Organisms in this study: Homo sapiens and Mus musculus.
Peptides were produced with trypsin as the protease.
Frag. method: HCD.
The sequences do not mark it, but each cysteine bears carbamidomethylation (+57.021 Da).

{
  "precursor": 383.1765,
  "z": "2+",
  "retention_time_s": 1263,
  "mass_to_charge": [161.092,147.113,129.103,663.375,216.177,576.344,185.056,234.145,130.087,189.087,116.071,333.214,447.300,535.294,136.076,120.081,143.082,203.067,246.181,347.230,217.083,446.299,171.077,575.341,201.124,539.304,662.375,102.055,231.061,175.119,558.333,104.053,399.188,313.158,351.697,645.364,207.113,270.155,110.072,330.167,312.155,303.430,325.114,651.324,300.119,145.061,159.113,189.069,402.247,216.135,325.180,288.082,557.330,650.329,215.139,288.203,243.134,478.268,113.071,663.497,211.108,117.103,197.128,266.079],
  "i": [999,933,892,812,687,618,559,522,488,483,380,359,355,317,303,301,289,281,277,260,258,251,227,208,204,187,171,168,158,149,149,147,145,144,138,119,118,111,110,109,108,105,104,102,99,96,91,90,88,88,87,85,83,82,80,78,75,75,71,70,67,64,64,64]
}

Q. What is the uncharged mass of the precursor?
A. From (m/z − 1.00728) × 2 we get 764.338 Da.

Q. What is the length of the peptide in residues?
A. 7 residues long.

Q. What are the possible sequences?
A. DDGMLSK
Conf.: 99%

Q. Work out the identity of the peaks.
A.
| m/z | ion |
|---|---|
| 147.113 | y1+ |
| 234.145 | y2+ |
| 347.230 | y3+ |
| 478.268 | y4+ |
| 535.294 | y5+ |
| 650.329 | y6+ |
| 231.061 | b2+ |
| 288.082 | b3+ |
| 129.103 | y1-H2O+ |
| 130.087 | y1-NH3+ |
| 216.135 | y2-H2O+ |
| 203.067 | a2+ |
| 104.053 | imm M |